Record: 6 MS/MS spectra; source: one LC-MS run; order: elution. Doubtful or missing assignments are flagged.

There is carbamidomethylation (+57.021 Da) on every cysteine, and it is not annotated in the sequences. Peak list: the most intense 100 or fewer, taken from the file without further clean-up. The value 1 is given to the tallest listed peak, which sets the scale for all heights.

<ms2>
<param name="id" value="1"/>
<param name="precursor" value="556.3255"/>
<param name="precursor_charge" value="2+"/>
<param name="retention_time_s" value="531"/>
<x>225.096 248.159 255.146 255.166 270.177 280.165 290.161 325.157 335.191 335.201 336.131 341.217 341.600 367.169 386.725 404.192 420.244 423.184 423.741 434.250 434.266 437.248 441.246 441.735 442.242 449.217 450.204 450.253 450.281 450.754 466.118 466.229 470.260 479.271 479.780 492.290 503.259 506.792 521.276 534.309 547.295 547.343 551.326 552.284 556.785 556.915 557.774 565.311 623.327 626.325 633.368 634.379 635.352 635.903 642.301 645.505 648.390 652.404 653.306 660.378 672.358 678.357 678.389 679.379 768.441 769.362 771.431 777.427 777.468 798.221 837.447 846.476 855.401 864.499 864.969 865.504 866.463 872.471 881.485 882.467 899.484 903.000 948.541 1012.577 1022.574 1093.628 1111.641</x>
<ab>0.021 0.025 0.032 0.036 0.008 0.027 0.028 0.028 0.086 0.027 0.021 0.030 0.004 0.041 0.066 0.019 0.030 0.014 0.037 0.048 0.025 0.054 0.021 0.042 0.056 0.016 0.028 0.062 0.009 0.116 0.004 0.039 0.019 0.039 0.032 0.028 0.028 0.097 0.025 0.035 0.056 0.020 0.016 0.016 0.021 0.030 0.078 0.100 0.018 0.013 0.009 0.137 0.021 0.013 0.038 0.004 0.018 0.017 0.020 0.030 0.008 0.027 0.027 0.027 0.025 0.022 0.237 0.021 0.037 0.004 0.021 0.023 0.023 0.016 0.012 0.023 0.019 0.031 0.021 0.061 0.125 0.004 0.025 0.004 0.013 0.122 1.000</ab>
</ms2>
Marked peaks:
* 248.159 = y2
* 335.191 = y3
* 341.217 = b3
* 423.741 = b8-18(2+)
* 434.266 = y4
* 437.248 = int(HSIV)
* 441.246 = y8-18(2+)
* 441.735 = y8-17(2+)
* 450.253 = y8(2+)
* 506.792 = y9(2+)
* 547.295 = b5-18
* 547.343 = y5
* 565.311 = b5
* 634.379 = y6
* 660.378 = b6-18
* 678.389 = b6
* 771.431 = y7
* 777.468 = b7
* 846.476 = b8-18
* 864.499 = b8
* 881.485 = y8-18
* 882.467 = y8-17
* 899.484 = y8
* 1012.577 = y9
* 1111.641 = parent
Candidate: VLQHSIVSTK, probability 99%
Modifications: none
Chemical formula: C49H86N14O15
Mass error: -2.9 ppm
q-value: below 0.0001
From protein: Phosphatidylinositol-3-phosphatase SAC1 (SAC1, P32368)

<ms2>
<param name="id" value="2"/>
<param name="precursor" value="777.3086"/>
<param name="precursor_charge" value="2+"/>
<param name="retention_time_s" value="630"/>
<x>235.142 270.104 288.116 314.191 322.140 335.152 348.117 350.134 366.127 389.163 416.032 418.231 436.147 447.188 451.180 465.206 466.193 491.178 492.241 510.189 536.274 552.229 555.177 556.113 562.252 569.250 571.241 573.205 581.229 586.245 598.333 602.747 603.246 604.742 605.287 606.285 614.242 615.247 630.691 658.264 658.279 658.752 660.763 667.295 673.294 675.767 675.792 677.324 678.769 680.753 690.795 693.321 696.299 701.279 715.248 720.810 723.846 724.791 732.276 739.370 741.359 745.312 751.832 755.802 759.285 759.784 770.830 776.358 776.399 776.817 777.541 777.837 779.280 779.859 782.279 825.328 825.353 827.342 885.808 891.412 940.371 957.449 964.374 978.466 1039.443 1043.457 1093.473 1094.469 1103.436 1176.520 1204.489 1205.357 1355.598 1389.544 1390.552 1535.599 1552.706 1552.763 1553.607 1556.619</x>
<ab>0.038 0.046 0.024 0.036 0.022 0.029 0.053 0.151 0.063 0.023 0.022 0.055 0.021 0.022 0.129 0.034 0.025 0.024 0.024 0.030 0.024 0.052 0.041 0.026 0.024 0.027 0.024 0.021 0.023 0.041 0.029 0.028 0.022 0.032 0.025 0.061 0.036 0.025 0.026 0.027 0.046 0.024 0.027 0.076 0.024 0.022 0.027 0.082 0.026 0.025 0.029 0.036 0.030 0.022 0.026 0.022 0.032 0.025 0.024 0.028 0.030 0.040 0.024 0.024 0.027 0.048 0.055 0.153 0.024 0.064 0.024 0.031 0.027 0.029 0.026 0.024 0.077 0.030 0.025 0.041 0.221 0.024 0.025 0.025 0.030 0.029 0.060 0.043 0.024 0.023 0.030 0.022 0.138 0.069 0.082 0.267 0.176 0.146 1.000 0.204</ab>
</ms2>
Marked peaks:
* 322.140 = a3
* 350.134 = b3
* 418.231 = y4
* 451.180 = b4
* 552.229 = y9(2+)
* 602.747 = y10(2+)
* 603.246 = y10(2+)+i
* 614.242 = b5
* 615.247 = b5+i
* 658.264 = y11-18(2+)
* 658.752 = y11-17(2+)
* 696.299 = y6
* 745.312 = parent-64(2+)
* 825.353 = y7
* 940.371 = y8
* 1039.443 = y9-64
* 1103.436 = y9
* 1204.489 = y10
* 1390.552 = y12
* 1553.607 = parent
Candidate: YGETYDEM[Oxidation]MEAAK, probability 50%; alternatively YGETYDEMM[Oxidation]EAAK, probability 45%
From protein: Chromo domain-containing protein 1 (CHD1, P32657)

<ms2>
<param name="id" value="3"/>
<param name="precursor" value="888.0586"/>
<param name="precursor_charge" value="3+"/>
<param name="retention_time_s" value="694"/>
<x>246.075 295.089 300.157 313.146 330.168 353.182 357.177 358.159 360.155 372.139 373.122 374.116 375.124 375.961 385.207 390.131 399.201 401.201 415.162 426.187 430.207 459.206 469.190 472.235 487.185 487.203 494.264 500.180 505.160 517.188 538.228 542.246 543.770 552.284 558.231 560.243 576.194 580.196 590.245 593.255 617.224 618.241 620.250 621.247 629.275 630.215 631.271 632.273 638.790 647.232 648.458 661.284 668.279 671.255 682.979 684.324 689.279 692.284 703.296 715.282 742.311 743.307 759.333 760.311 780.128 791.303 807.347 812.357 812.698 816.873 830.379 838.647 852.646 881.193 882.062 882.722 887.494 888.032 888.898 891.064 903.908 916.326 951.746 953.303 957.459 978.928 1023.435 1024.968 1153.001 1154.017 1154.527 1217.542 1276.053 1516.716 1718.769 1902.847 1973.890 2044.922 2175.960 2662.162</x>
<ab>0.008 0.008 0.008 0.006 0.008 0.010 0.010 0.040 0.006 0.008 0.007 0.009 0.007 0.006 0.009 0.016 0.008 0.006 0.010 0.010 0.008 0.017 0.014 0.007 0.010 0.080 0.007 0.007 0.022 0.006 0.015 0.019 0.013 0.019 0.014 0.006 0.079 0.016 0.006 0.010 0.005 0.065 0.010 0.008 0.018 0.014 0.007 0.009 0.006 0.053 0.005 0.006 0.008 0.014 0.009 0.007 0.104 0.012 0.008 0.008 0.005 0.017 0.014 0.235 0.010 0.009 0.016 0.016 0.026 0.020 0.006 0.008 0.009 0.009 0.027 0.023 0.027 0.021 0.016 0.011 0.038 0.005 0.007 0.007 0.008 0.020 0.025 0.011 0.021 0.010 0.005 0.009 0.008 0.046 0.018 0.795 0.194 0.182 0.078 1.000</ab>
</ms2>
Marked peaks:
* 330.168 = a3
* 358.159 = b3
* 374.116 = int(DEE)
* 390.131 = int(EEM)
* 459.206 = a4
* 469.190 = b4-18
* 487.203 = b4
* 494.264 = y8(2+)
* 505.160 = int(DEEM)
* 590.245 = a5
* 618.241 = b5
* 661.284 = a6
* 689.279 = b6
* 742.311 = b7-18
* 760.311 = b7
* 882.062 = parent-18(3+)
* 978.928 = y19-17(2+)
* 1153.001 = y22(2+)
* 1516.716 = y14
* 1718.769 = y16
* 1902.847 = y18
* 1973.890 = y19
* 2044.922 = y20
* 2175.960 = y21
* 2662.162 = parent
Candidate: IDEEMAAPSSDGNAGDDNLREVNSR, probability 90%
Modifications: none
Chemical formula: C104H168N34O46S
Mass error: -1.2 ppm
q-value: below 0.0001
From protein: Vacuolar lysine transporter YPQ1 (YPQ1, Q12010)

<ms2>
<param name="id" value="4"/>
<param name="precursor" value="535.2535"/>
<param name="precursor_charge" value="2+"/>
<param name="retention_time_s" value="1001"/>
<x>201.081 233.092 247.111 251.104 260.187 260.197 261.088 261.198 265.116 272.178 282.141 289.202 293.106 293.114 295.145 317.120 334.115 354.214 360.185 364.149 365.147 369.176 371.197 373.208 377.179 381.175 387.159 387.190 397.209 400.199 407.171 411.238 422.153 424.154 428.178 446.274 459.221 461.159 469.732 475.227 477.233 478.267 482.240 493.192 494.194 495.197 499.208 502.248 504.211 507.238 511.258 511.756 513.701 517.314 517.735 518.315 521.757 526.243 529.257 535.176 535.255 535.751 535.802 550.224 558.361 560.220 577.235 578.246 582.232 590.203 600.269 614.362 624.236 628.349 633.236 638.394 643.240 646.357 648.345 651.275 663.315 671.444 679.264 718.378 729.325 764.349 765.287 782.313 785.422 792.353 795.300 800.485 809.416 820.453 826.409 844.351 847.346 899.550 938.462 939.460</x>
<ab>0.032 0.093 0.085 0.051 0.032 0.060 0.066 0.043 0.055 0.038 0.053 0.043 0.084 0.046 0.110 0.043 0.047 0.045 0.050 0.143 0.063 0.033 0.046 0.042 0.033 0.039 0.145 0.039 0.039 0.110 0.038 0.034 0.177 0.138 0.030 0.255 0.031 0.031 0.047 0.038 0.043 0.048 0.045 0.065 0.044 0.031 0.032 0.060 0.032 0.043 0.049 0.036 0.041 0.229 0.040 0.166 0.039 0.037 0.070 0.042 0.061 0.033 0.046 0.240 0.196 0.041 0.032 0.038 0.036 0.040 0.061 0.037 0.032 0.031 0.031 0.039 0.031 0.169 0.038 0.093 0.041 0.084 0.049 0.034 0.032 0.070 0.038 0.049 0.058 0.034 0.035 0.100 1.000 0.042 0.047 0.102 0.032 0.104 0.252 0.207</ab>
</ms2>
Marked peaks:
* 233.092 = a2
* 260.197 = y2
* 261.088 = b2
* 364.149 = int(YEA)
* 422.153 = int(EYE)
* 424.154 = b3
* 446.274 = y3
* 469.732 = y7(2+)
* 493.192 = int(EYEA)
* 494.194 = int(EYEA)+i
* 517.314 = y4
* 526.243 = parent-18(2+)
* 535.255 = parent(2+)
* 624.236 = b5
* 628.349 = y5-18
* 646.357 = y5
* 809.416 = y6
* 938.462 = y7
* 939.460 = y7+i
Candidate: MEYEAWIK, probability 99%
Modifications: none
Chemical formula: C50H72N10O14S
Mass error: -2.4 ppm
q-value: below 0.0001
From protein: Outer spore wall protein 7 (OSW7, P43611)

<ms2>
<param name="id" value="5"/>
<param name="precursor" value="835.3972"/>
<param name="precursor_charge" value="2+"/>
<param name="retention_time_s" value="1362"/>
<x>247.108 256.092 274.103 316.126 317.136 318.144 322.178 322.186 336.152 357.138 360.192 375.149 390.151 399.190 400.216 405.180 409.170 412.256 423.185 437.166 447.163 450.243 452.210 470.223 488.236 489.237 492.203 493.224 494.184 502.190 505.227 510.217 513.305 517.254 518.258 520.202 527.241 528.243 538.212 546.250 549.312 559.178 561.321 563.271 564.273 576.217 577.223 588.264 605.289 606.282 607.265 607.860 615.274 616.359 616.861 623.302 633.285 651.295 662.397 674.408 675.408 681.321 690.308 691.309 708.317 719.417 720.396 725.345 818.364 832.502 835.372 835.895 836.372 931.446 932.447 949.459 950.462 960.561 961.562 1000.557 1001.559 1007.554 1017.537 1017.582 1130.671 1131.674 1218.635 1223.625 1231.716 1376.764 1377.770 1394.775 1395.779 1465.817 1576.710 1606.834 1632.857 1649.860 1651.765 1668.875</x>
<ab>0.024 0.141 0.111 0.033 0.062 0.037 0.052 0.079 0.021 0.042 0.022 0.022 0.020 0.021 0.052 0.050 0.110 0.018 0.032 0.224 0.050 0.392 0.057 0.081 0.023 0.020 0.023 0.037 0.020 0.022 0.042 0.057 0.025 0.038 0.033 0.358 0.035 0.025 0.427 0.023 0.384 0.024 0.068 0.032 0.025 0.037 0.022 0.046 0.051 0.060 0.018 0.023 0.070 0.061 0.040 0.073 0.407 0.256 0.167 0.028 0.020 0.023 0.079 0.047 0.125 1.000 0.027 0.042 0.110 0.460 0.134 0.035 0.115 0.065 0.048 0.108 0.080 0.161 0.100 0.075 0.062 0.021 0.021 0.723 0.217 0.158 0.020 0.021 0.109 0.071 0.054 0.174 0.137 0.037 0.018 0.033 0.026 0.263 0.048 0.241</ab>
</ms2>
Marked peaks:
* 316.126 = b3
* 447.163 = b4
* 559.178 = b5-17
* 561.321 = y5
* 576.217 = b5
* 577.223 = b5+i
* 674.408 = y6
* 675.408 = y6+i
* 1007.554 = y8
* 1223.625 = y10
Candidate: SNNMESFWLAETLK, probability 90%
Modifications: none
Chemical formula: C74H112N18O24S
Mass error: -1.1 ppm
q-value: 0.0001
From protein: Endoplasmic reticulum mannosyl-oligosaccharide 1,2-alpha-mannosidase (MNS1, P32906)

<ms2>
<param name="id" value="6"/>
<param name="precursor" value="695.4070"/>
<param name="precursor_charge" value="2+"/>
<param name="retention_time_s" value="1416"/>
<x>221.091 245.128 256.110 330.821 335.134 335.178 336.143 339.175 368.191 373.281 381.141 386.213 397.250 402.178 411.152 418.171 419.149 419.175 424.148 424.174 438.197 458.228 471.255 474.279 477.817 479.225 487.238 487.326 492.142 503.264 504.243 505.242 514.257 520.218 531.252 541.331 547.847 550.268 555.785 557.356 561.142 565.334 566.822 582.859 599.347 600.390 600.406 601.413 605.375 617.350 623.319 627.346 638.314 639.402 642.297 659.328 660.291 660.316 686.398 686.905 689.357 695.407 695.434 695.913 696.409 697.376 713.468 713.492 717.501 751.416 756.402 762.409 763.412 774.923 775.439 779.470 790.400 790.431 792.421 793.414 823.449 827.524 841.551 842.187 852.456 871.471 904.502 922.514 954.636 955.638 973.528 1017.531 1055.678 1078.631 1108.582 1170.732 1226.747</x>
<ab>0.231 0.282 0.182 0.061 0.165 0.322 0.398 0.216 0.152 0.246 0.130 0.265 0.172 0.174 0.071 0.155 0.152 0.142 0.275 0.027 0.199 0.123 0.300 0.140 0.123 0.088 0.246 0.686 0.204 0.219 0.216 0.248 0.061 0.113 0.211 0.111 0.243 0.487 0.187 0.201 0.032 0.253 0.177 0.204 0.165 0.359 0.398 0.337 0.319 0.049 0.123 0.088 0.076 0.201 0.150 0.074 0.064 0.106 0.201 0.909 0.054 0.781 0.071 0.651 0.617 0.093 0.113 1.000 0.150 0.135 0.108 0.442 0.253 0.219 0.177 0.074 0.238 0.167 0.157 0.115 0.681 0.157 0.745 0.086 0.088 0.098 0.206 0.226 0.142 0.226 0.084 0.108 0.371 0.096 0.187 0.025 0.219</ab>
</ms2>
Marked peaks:
* 221.091 = b2
* 335.134 = b4
* 373.281 = y3
* 418.171 = b5-18
* 477.817 = y8(2+)
* 487.326 = y4
* 531.252 = b6-18
* 547.847 = y10-18(2+)
* 600.406 = y5
* 605.375 = y12-17(2+)
* 660.291 = b7-17
* 686.398 = parent-18(2+)
* 686.905 = parent-17(2+)
* 695.407 = parent(2+)
* 695.913 = parent(2+)+i
* 696.409 = parent(2+)+2i
* 713.492 = y6
* 762.409 = a8
* 763.412 = a8+i
* 790.400 = b8
* 841.551 = y7
* 954.636 = y8
* 1017.531 = b10
* 1055.678 = y9
* 1226.747 = y12
Candidate: YGGGTIQILNLIK, probability 99%
Modifications: none
Chemical formula: C64H108N16O18
Mass error: -2.4 ppm
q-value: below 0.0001
From protein: Polyphosphoinositide phosphatase (FIG4, P42837)

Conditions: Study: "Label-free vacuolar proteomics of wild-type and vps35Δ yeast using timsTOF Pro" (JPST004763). Source species: Saccharomyces cerevisiae. Isolated vacuoles digested with the iST kit; label-free DDA-PASEF on a timsTOF Pro; searched against UniProt yeast with PEAKS Studio X at 1% FDR. Sample conditions: strain: BY4741; material: isolated vacuoles; genotype: vps35 deletion; time: stationary phase. The proteins were cleaved with trypsin. MS instrument: timsTOF Pro.